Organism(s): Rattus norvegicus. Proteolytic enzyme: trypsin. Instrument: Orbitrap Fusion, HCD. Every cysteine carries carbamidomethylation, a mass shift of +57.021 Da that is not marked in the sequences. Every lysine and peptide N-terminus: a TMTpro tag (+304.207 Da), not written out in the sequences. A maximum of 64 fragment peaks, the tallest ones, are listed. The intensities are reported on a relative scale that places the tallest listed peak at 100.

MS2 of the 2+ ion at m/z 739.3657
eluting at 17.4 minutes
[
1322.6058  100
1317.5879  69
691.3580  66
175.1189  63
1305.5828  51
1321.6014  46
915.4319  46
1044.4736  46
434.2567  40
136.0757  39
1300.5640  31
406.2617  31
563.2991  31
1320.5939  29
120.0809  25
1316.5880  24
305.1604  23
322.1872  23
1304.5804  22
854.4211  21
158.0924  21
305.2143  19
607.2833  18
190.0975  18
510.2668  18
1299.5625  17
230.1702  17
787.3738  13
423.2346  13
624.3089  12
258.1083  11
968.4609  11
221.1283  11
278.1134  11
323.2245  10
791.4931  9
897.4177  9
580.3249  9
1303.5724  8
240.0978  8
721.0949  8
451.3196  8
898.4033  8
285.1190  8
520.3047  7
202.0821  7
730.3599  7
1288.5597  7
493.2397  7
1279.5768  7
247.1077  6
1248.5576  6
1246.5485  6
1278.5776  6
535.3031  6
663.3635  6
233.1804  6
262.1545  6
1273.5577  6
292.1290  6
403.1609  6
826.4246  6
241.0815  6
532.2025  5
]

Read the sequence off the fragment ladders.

Since the precursor at m/z 739.3657 has charge 2+, its neutral mass is 1476.717 Da.

y-ion ladder, read starting at the C-terminus, from H2O plus a proton (19.018):
y1 175.1189: +156.1011 = R
y2 322.1872: +147.0683 = F
y3 423.2346: +101.0474 = T
y4 510.2668: +87.0322 = S
y5 624.3089: +114.0421 = N
y6 787.3738: +163.0649 = Y
y7 915.4319: +128.0581 = Q
y8 1044.4736: +129.0417 = E
From the last y ion up to MH+: 433.25 = E with the terminal +304.21

b ladder, read from the N-terminal end, beginning with a proton (1.007):
b1 434.2567: +433.2494 = E with the terminal +304.21
b2 563.2991: +129.0424 = E
b3 691.3580: +128.0589 = Q
b4 854.4211: +163.0631 = Y
b5 968.4609: +114.0398 = N

Calculated mass 1476.717 Da; matched peptide EEQYNSTFR.

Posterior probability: 99%
Peak labels: 120.0809: Imm-F, 136.0757: Imm-Y, 158.0924: y1-NH3, 175.1189: y1, 202.0821: internal NS, 240.0978: internal EQ-H2O, 258.1083: internal EQ, 278.1134: internal YN, 292.1290: internal QY, 305.1604: y2-NH3, 305.2143: cleaved tag, 322.1872: y2, 406.2617: a1, 423.2346: y3, 434.2567: b1, 493.2397: y4-NH3, 510.2668: y4, 535.3031: a2, 563.2991: b2, 607.2833: y5-NH3, 624.3089: y5, 663.3635: a3, 691.3580: b3, 730.3599: parent-H2O(2+), 787.3738: y6, 826.4246: a4, 854.4211: b4, 897.4177: y7-H2O, 898.4033: y7-NH3, 915.4319: y7, 968.4609: b5, 1044.4736: y8